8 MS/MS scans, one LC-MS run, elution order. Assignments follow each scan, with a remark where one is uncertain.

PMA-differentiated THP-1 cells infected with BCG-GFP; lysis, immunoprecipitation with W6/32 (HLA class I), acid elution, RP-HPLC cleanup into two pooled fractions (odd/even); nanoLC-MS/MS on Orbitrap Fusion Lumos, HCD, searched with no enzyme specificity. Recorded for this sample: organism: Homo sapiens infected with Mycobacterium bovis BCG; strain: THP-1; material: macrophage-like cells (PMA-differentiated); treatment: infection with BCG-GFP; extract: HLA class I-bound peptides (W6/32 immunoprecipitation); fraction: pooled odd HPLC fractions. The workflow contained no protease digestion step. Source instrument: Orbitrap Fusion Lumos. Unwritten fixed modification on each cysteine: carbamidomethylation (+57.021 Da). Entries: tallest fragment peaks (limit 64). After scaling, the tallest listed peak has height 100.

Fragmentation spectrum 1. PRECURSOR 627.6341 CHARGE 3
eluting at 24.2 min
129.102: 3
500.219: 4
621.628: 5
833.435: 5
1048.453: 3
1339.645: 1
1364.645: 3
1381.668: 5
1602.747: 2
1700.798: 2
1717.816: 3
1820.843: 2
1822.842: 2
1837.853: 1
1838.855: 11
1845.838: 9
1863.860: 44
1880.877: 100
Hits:
  GGRNDYRNDQRNRPY (prob. 60%)
  anything else (prob. 40%)
Labelled peaks: 500.22 (b5) | 621.63 (prec-H2O 3+) | 833.44 (y6) | 1048.45 (b9) | 1364.65 (y10-NH3) | 1381.67 (y10) | 1602.75 (b13) | 1880.88 (prec)

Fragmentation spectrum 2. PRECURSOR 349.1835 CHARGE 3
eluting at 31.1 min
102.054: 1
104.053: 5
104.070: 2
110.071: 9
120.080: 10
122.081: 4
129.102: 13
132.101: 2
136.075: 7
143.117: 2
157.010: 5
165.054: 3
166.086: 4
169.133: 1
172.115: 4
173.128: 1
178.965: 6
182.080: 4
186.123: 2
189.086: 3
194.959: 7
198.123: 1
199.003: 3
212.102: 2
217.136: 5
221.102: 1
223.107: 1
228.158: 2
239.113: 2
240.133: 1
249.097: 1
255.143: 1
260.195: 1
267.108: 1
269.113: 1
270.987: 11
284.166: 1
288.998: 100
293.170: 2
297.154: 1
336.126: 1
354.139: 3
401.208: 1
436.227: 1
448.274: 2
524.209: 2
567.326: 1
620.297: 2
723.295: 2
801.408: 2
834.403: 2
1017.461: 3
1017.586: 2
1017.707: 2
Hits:
  MLSEHTSKL (prob. 90%)
Labelled peaks: 102.05 (imm. E) | 104.05 (imm. M) | 110.07 (imm. H) | 132.10 (y1) | 217.14 (a2) | 260.20 (y2) | 284.17 (y5-H2O 2+) | 293.17 (y5 2+) | 401.21 (y7 2+) | 448.27 (y4) | 567.33 (y5-H2O) | 801.41 (y7)

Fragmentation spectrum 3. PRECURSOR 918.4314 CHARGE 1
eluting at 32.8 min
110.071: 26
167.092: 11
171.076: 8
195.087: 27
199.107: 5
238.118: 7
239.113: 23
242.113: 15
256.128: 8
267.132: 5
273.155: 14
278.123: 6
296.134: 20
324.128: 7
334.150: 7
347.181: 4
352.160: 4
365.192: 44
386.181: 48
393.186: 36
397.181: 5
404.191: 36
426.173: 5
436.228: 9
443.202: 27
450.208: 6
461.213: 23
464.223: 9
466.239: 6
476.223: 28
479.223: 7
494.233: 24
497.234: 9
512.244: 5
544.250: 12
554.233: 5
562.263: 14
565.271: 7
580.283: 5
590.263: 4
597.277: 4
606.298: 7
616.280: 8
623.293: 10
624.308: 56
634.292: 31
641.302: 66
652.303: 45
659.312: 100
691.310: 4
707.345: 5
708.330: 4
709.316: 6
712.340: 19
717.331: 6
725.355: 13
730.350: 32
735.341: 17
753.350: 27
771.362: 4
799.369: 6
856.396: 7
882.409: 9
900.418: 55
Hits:
  TSAPTGHTF (prob. 99%)
Labelled peaks: 110.07 (imm. H) | 167.09 (internal GH-CO) | 195.09 (internal GH) | 199.11 (internal PT) | 238.12 (internal SAP-H2O) | 239.11 (internal HT) | 256.13 (internal SAP) | 267.13 (y2) | 278.12 (internal TGH-H2O) | 296.13 (internal TGH) | 386.18 (y3-H2O) | 393.19 (internal PTGH) | 397.18 (internal TGHT) | 404.19 (y3) | 443.20 (y4-H2O) | 461.21 (y4) | 494.23 (internal PTGHT) | 497.23 (b6-H2O) | 544.25 (y5-H2O) | 562.26 (y5) | 624.31 (a7) | 634.29 (b7-H2O) | 641.30 (y6-H2O) | 652.30 (b7) | 659.31 (y6) | 712.34 (y7-H2O) | 725.36 (a8) | 730.35 (y7) | 735.34 (b8-H2O) | 753.35 (b8) | 799.37 (y8-H2O) | 900.42 (prec-H2O)

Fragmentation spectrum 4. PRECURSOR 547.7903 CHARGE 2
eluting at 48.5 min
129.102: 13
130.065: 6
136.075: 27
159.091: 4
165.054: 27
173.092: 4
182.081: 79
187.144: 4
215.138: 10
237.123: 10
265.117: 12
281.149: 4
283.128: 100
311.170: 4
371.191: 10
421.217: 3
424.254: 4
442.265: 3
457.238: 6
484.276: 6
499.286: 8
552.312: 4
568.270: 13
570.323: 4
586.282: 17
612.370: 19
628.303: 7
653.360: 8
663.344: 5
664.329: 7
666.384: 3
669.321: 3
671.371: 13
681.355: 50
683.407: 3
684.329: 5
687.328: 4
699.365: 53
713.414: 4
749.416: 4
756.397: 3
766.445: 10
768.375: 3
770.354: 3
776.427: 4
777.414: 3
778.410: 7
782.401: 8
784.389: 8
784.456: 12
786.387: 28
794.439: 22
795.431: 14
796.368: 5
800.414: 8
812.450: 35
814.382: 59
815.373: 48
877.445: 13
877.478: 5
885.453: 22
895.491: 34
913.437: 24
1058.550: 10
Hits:
  EAKQELITY (prob. 99%)
Labelled peaks: 136.08 (imm. Y) | 173.09 (a2) | 182.08 (y1) | 187.14 (internal IT-CO) | 215.14 (internal IT) | 265.12 (y2-H2O) | 283.13 (y2) | 311.17 (b3-H2O) | 371.19 (internal QEL) | 457.24 (b4) | 484.28 (internal QELI) | 499.29 (internal KQEL) | 568.27 (b5-H2O) | 586.28 (b5) | 671.37 (a6) | 681.36 (b6-H2O) | 699.37 (b6) | 784.46 (a7) | 794.44 (b7-H2O) | 812.45 (b7) | 895.49 (b8-H2O)

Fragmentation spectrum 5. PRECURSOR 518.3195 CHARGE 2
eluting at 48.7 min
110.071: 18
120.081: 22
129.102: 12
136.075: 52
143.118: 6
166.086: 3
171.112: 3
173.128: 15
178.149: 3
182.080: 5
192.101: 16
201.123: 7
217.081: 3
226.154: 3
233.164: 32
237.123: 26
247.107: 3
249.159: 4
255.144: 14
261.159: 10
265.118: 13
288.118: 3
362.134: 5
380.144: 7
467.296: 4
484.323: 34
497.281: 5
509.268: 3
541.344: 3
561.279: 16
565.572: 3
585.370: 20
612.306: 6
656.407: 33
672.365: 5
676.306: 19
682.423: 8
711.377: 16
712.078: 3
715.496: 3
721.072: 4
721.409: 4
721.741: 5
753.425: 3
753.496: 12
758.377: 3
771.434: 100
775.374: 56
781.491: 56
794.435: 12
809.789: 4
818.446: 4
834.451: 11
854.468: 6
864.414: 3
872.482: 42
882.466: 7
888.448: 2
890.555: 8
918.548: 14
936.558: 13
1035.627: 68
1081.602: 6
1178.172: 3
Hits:
  AVIRELVHV (prob. 60%)
  LDRALLVHV (prob. 30%)
Different peptides fit this precursor.
Labelled peaks (first sequence): 110.07 (imm. H) | 143.12 (a2) | 171.11 (b2) | 255.14 (y2) | 467.30 (y4) | 682.42 (b6) | 753.50 (a7) | 781.49 (b7) | 890.56 (a8) | 918.55 (b8) | 1035.63 (prec)

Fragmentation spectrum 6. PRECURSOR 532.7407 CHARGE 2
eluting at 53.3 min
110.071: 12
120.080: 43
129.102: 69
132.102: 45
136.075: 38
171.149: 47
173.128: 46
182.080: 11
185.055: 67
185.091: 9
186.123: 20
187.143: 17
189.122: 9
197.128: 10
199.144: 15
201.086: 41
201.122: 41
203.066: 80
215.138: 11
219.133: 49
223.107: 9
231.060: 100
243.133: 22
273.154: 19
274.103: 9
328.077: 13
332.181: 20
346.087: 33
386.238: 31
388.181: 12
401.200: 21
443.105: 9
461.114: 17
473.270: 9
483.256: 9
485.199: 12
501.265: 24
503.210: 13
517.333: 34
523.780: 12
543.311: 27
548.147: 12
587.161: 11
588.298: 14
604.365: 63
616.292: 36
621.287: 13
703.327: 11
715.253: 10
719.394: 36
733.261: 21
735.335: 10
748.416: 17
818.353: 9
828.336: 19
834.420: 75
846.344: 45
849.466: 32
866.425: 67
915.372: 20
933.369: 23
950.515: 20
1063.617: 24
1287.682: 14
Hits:
  DDDDSGKISL (prob. 99%)
Labelled peaks: 132.10 (y1) | 186.12 (internal GK) | 201.12 (y2-H2O) | 203.07 (a2) | 219.13 (y2) | 231.06 (b2) | 273.15 (internal SGK) | 328.08 (b3-H2O) | 346.09 (b3) | 386.24 (internal SGKI) | 388.18 (internal DSGK) | 443.11 (b4-H2O) | 461.11 (b4) | 517.33 (y5) | 548.15 (b5) | 587.16 (b6-H2O) | 604.37 (y6) | 715.25 (b7-H2O) | 719.39 (y7) | 733.26 (b7) | 818.35 (a8) | 828.34 (b8-H2O) | 834.42 (y8) | 846.34 (b8) | 915.37 (b9-H2O) | 933.37 (b9)

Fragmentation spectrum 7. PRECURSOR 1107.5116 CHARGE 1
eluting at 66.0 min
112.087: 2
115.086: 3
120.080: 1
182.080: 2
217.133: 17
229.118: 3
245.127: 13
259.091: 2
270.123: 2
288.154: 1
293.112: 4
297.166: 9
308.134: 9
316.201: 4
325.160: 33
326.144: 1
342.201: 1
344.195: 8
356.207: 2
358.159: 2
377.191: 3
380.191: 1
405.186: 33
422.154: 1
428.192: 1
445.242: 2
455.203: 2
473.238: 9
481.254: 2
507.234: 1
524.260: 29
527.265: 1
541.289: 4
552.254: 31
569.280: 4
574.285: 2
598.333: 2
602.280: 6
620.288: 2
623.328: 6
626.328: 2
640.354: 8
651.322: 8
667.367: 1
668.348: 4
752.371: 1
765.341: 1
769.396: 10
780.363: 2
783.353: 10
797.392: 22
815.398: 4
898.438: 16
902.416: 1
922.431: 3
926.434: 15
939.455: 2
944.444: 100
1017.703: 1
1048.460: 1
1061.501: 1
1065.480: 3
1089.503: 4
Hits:
  [Gln->pyro-Glu]-QGRPFVEEY (prob. 99%)
Labelled peaks: 112.09 (imm. R-NH3) | 120.08 (imm. F) | 182.08 (y1) | 293.11 (y2-H2O) | 297.17 (a3) | 325.16 (b3) | 344.20 (internal PFV) | 358.16 (internal VEE) | 405.19 (b4-NH3) | 422.15 (y3-H2O) | 473.24 (internal PFVE) | 541.29 (a5) | 552.25 (b5-NH3) | 569.28 (b5) | 602.28 (internal PFVEE) | 640.35 (a6) | 651.32 (b6-NH3) | 668.35 (b6) | 765.34 (y6-H2O) | 769.40 (a7) | 780.36 (b7-NH3) | 783.35 (y6) | 797.39 (b7) | 898.44 (a8) | 922.43 (y7-NH3) | 926.43 (b8) | 939.46 (y7) | 1089.50 (prec-H2O)

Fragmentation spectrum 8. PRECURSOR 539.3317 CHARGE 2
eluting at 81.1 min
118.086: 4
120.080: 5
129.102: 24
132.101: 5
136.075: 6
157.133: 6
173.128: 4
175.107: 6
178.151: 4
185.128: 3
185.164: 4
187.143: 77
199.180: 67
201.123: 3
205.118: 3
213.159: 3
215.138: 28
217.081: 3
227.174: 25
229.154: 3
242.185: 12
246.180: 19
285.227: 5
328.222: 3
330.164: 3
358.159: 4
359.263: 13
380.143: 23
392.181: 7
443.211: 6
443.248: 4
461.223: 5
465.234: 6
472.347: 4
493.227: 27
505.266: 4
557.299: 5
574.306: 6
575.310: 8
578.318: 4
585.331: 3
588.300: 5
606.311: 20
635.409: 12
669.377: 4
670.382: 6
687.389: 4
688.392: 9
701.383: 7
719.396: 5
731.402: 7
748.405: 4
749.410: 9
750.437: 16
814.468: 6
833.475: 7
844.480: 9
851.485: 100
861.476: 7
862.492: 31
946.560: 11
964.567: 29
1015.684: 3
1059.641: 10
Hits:
  LLTDYILKV (prob. 99%)
Labelled peaks: 118.09 (y1) | 136.08 (imm. Y) | 187.14 (internal LT-CO) | 199.18 (a2) | 215.14 (internal LT) | 217.08 (internal TD) | 227.17 (b2) | 229.15 (y2-NH3) | 242.19 (internal LK) | 246.18 (y2) | 328.22 (b3) | 330.16 (internal LTD) | 359.26 (y3) | 380.14 (internal TDY) | 392.18 (internal DYI) | 443.25 (b4) | 472.35 (y4) | 493.23 (internal LTDY) | 505.27 (internal DYIL) | 578.32 (a5) | 588.30 (b5-H2O) | 606.31 (b5) | 635.41 (y5) | 701.38 (b6-H2O) | 719.40 (b6) | 750.44 (y6) | 814.47 (b7-H2O) | 833.48 (y7-H2O) | 851.49 (y7) | 946.56 (y8-H2O) | 964.57 (y8)